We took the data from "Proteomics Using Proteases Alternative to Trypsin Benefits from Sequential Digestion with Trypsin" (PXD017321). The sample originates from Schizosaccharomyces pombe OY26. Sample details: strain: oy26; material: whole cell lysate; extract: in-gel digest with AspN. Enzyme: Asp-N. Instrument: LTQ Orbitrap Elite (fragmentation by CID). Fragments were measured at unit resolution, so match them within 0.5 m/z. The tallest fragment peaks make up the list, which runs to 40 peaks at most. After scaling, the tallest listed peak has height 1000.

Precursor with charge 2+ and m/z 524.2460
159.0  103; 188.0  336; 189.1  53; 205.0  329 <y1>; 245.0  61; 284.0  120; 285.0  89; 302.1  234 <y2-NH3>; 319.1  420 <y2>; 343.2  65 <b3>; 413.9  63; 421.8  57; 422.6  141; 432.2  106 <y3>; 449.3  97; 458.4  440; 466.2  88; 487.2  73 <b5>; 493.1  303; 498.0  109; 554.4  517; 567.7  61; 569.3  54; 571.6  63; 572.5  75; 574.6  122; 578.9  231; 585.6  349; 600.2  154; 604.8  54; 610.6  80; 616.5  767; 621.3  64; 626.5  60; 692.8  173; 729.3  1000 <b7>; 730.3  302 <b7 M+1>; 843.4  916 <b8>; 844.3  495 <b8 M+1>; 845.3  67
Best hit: DARGSEINW
Est. probability: 99%
Molecular formula: C44H66N14O16; Mass error: -0.6 ppm; Bonds covered: 5 of 8; Organism: Schizosaccharomyces pombe; Measured neutral mass: 1046.477 Da; Residues the ladder does not order: D1-R3, G4-S5